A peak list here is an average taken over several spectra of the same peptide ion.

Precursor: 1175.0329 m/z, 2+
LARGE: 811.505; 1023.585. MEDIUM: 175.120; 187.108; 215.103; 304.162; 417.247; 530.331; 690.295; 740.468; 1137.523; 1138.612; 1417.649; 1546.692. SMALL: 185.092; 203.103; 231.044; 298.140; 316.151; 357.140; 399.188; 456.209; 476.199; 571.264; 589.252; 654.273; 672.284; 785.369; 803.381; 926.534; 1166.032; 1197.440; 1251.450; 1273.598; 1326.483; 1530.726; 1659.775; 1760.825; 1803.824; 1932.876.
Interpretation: DVTTGDTLC[+305.0682]DPDAPIILER
Reliability: 0.99
Modifications: glutathionylation on C9
Explained intensity: 85%
Residues whose order the peaks leave open: D1-V2, T4-D6, P14-I15
Labelled peaks:
* 175.12 = y1
* 185.09 = int TT-H2O
* 187.11 = a2
* 203.10 = int TT
* 215.10 = b2
* 298.14 = b3-H2O
* 304.16 = y2
* 316.15 = b3
* 399.19 = b4-H2O
* 417.25 = y3
* 456.21 = b5-H2O
* 530.33 = y4
* 589.25 = b6
* 672.28 = b7-H2O
* 690.30 = b7
* 740.47 = y6
* 785.37 = b8-H2O
* 803.38 = b8
* 811.51 = y7
* 926.53 = y8
* 1023.59 = y9
* 1138.61 = y10
* 1166.03 = precursor-H2O++
* 1326.48 = b10
* 1546.69 = y11
* 1659.78 = y12
* 1760.83 = y13

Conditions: Species sampled: Escherichia coli. MS/MS fragmentation: HCD.